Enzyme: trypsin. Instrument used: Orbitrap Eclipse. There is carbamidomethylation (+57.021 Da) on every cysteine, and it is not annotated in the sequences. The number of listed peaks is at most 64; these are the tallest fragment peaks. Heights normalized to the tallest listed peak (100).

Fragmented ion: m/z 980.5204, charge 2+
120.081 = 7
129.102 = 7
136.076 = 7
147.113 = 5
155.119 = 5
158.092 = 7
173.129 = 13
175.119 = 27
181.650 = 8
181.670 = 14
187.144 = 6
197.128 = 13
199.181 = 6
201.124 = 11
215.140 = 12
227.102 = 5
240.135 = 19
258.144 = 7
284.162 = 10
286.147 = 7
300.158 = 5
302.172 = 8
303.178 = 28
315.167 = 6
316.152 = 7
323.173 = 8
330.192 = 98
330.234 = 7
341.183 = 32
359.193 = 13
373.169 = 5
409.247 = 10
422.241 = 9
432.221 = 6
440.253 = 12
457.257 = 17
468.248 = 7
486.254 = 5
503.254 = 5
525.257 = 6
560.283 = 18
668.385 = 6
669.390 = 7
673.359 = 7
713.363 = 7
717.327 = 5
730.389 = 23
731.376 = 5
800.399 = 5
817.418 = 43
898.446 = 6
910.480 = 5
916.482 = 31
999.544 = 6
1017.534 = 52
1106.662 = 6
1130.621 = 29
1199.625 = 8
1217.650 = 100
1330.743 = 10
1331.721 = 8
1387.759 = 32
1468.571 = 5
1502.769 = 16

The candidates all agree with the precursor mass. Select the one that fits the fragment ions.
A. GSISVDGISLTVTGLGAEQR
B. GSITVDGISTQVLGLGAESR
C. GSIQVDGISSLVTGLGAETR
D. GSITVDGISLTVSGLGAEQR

Candidate D. Matched ions (b and y): 8 for A, 8 for B, 2 for C and 17 for D.

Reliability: high
Peak identities: 158.092 y(1)-NH3, 173.129 SI-CO internal, 175.119 y(1), 187.144 IT-CO internal, 197.128 IT-H2O internal, 201.124 SI internal, 215.140 IT internal, 240.135 b(3)-H2O, 258.144 b(3), 284.162 SIT-H2O internal, 286.147 y(2)-NH3, 302.172 SIT internal, 303.178 y(2), 315.167 SGLG internal, 316.152 TVD internal, 341.183 b(4)-H2O, 359.193 b(4), 373.169 TVDG internal, 432.221 y(3), 440.253 b(5)-H2O, 503.254 y(4), 560.283 y(5), 673.359 y(6), 713.363 y(7)-NH3, 730.389 y(7), 800.399 y(8)-NH3, 817.418 y(8), 916.482 y(9), 1017.534 y(10), 1130.621 y(11), 1199.625 y(12)-H2O, 1217.650 y(12), 1330.743 y(13), 1387.759 y(14), 1502.769 y(15)